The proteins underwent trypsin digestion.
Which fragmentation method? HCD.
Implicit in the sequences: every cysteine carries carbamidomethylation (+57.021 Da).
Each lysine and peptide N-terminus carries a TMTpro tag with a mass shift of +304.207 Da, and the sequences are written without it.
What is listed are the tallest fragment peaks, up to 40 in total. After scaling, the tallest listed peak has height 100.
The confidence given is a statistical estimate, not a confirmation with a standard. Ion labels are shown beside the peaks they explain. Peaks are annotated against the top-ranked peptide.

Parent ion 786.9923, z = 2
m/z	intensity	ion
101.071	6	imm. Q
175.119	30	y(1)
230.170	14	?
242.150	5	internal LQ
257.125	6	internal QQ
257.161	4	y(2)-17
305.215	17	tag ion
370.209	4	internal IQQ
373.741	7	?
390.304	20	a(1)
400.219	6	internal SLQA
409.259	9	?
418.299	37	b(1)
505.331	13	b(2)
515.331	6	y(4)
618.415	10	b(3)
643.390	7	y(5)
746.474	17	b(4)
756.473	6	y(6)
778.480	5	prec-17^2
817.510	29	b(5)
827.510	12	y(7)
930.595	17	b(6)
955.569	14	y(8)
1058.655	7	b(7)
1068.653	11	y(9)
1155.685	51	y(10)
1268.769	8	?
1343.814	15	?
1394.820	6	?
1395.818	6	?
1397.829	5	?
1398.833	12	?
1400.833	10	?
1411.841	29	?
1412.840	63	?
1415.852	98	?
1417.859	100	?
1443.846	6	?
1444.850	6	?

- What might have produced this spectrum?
  ISLQAIQQLVR
ID confidence: 99%
Close rivals: n/a

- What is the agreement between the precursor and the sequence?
  Calc. m/z 786.9915, error +1.1 ppm.

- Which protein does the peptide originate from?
  Nuclear pore complex protein Nup155 (NUP155, O75694, Homo sapiens), residues 776 to 786.

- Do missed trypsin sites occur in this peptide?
  No, none.

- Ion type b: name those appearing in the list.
  b1, b2, b3, b4, b5, b6 and b7.